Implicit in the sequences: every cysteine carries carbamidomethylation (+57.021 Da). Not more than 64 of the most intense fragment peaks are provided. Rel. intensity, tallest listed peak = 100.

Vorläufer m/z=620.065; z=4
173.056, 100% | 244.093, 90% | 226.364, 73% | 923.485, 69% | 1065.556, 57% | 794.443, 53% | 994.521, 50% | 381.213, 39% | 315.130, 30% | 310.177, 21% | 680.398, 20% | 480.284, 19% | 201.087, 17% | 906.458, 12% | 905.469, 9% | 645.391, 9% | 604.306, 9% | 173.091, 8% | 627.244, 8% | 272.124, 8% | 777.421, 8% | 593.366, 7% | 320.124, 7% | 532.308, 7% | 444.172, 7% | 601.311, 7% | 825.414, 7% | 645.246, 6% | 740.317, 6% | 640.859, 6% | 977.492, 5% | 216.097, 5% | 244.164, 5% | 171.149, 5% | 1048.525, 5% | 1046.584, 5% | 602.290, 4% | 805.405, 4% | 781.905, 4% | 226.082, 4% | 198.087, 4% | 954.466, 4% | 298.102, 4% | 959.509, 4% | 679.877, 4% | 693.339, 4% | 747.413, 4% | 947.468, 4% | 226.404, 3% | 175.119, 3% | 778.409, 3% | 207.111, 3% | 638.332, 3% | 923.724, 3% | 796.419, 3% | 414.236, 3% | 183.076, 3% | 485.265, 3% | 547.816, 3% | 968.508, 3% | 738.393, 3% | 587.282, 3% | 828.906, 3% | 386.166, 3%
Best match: SPGTGPSPFSSSLGHLNHLGGSLDR
Conf.: 0.90
Calculated mass: 2476.2095 Da | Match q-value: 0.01 | Species: Homo sapiens | Observed mass: 2476.231 Da
Peak assignments: 175.119: y1, 587.282: y6-NH3, 601.311: y11-NH3²⁺, 604.306: y6, 638.332: y12²⁺, 693.339: y20³⁺, 738.393: y14²⁺, 781.905: y15²⁺, 825.414: y16²⁺, 947.468: y18²⁺, 968.508: y9

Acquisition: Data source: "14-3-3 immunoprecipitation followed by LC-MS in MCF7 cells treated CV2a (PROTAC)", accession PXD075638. The origin of the sample is Homo sapiens. Recorded for this sample: strain: MCF7; material: cells; extract: pan-14-3-3 immunoprecipitation. Proteins were subjected to digestion with trypsin. For these measurements the instrument was Orbitrap Exploris 480 and fragmentation was done by HCD.